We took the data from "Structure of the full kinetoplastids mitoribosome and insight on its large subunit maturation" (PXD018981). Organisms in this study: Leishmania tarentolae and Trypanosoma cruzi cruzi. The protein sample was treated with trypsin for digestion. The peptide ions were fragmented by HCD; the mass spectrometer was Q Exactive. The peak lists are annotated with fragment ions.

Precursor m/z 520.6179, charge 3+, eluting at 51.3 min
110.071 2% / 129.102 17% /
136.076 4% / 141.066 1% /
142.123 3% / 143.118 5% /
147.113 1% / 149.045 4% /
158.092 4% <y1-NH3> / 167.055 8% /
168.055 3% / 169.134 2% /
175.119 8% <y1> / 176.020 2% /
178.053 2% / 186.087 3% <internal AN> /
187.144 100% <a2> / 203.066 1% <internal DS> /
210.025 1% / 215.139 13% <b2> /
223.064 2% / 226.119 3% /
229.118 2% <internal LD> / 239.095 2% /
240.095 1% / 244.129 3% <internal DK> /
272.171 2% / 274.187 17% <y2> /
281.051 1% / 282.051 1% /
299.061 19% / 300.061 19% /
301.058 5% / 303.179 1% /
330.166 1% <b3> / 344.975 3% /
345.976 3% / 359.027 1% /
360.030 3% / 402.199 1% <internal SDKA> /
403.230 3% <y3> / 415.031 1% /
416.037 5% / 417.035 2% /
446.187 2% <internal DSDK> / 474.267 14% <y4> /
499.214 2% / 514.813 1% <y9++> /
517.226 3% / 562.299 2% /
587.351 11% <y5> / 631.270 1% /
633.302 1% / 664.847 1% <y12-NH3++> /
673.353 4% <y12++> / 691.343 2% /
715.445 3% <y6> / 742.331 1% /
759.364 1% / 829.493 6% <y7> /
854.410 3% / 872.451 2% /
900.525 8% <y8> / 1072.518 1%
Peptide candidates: {"TLDSDKANKLAEVR": "99%"}
Modifications: none
Formula: C65H114N20O24
Error: +0.2 ppm
Share of listed intensity explained: 57%
Protein's organism: Leishmania tarentolae
Residues whose order the peaks leave open: T1-L2, S4-D5